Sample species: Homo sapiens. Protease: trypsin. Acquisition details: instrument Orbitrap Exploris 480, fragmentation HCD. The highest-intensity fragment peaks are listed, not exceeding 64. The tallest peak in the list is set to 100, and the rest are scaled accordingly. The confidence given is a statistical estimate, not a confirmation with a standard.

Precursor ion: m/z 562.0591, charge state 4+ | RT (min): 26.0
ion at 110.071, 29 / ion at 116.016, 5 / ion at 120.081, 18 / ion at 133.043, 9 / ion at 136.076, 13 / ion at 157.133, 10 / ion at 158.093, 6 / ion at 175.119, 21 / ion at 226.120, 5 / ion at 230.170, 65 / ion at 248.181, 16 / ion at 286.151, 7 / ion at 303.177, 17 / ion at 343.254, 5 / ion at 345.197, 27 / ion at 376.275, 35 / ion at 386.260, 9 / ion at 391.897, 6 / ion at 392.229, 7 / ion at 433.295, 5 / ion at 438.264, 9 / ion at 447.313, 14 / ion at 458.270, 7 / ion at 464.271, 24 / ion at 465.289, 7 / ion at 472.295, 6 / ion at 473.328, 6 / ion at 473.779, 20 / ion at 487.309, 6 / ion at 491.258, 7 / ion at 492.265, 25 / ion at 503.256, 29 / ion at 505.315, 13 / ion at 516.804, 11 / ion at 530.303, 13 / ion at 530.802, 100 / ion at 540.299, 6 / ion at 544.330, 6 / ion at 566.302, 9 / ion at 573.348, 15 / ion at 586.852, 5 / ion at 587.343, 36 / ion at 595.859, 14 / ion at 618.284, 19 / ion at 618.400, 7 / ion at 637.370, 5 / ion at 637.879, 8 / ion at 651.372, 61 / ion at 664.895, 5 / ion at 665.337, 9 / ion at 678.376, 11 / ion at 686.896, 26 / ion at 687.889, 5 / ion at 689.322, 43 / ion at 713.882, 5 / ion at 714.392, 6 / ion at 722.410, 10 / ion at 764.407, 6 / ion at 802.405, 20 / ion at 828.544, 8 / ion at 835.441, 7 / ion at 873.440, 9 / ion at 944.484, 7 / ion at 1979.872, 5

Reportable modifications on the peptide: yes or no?
Yes. Reportable: a TMT 6/10/11-plex tag on the N-terminus, a TMT 6/10/11-plex tag on K1 and carbamidomethylation on C3.

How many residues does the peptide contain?
16 residues long.

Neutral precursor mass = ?
That works out to 2244.207 Da: (m/z − 1.00728) × 4.

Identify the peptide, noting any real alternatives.
[TMT6plex]-K[TMT6plex]QC[Carbamidomethyl]ANLQAAIADAEQR
Probability: 99%
Alternative assignments: none

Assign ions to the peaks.
530.802 = b5++, 230.170 = tag ion, 651.372 = b7++, 689.322 = y6, 587.343 = b6++, 503.256 = y4, 686.896 = b8++, 175.119 = y1, 802.405 = y7, 473.779 = b4++, 618.284 = y5, 303.177 = y2, 678.376 = b8-NH3++, 722.410 = b9++, 873.440 = y8, 133.043 = imm C(cam), 438.264 = b3++, 286.151 = y2-NH3, 944.484 = y9, 158.093 = y1-NH3

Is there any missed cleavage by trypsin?
1, on the C-terminal side of K1.

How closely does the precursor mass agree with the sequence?
The theoretical value, m/z 562.0585, yields a relative error of +1.0 ppm.

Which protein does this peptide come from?
Keratin, type II cytoskeletal 6A (KRT6A, P02538), residues 400 to 415 (other genes whose proteins hold it: 1).

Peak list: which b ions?
b3, b4, b5, b6, b7, b8 and b9.